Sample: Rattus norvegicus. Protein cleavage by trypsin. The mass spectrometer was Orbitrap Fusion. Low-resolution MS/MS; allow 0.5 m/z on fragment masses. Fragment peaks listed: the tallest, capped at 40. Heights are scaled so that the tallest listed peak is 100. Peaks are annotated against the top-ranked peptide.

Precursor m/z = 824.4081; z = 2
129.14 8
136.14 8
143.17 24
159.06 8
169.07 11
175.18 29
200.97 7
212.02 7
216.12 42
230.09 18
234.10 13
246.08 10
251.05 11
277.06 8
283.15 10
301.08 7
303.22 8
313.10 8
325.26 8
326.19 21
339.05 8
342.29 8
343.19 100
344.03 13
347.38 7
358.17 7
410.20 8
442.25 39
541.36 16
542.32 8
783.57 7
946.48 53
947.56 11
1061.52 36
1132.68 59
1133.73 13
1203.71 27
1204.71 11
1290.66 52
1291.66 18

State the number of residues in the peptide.
Number of residues: 16.

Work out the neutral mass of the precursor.
1646.802 Da, from (m/z − 1.00728) × 2.

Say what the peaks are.
immonium Y at 136.14, b2 at 143.17, y1 at 175.18, b3-H2O at 212.02, b3 at 230.09, y2 at 246.08, y3-H2O at 325.26, y3-NH3 at 326.19, y3 at 343.19, b4 at 358.17, y4 at 442.25, y5 at 541.36, y7 at 783.57, y8 at 946.48, y8 M+1 at 947.56, y9 at 1061.52, y10 at 1132.68, y10 M+1 at 1133.73, y11 at 1203.71, y11 M+1 at 1204.71, y12 at 1290.66, y12 M+1 at 1291.66

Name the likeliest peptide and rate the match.
AASQSAADYNQVVPAR - high, 99%